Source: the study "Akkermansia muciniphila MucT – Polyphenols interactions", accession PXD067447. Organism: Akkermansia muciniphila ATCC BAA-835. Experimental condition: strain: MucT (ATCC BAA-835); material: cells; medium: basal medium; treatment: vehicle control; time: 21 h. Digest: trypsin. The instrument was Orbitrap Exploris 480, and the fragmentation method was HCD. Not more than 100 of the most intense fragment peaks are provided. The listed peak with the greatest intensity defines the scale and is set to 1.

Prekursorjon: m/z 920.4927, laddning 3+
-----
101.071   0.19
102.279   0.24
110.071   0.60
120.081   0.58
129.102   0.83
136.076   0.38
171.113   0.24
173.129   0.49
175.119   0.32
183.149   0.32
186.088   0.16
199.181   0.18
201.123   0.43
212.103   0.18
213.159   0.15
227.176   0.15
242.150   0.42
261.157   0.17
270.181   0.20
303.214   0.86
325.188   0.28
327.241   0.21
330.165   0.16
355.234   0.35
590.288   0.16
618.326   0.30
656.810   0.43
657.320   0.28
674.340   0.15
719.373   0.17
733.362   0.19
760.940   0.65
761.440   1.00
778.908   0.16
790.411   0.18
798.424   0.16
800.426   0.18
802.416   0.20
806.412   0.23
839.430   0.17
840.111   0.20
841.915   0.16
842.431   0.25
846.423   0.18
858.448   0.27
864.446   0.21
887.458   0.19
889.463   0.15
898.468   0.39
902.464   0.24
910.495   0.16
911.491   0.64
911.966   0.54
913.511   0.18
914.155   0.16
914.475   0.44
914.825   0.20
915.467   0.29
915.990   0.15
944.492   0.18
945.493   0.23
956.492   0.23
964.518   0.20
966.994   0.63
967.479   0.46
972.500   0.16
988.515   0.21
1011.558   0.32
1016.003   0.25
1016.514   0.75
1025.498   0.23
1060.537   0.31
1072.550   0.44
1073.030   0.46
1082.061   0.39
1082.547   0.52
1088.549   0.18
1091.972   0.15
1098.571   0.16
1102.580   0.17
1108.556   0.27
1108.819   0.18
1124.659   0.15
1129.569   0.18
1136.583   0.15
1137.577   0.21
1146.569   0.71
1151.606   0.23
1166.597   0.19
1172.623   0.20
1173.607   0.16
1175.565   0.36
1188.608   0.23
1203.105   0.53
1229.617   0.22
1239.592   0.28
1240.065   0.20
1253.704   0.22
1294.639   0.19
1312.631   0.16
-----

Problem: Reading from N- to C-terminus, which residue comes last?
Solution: It is arginine (R).

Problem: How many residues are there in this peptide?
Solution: Its length is 25 residues.

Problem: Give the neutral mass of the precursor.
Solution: The expression (m/z − 1.00728) × 3 evaluates to 2758.456 Da.

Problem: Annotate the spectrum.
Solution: imm(H) (110.071); b2 (171.113); y1 (175.119); b3 (242.150); y2 (303.214); a4 (327.241); b4 (355.234); y5 (618.326); y11(2+) (656.810); y6 (733.362); y14(2+) (806.412); y22(3+) (840.111); y15(2+) (841.915); y7 (846.423); y16-H2O(2+) (889.463); y16(2+) (898.468); parent-H2O(3+) (914.475); parent-NH3(3+) (914.825); y8 (945.493); b9 (964.518); y17(2+) (966.994); y18(2+) (1016.514); y9 (1060.537); y19-H2O(2+) (1073.030); y19(2+) (1082.061); y20-H2O(2+) (1137.577); y20(2+) (1146.569); y10 (1175.565); y21(2+) (1203.105); y11 (1312.631)

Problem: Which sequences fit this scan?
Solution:
1. LGALLEMVHLASLVHDDVIDEADKR (very likely)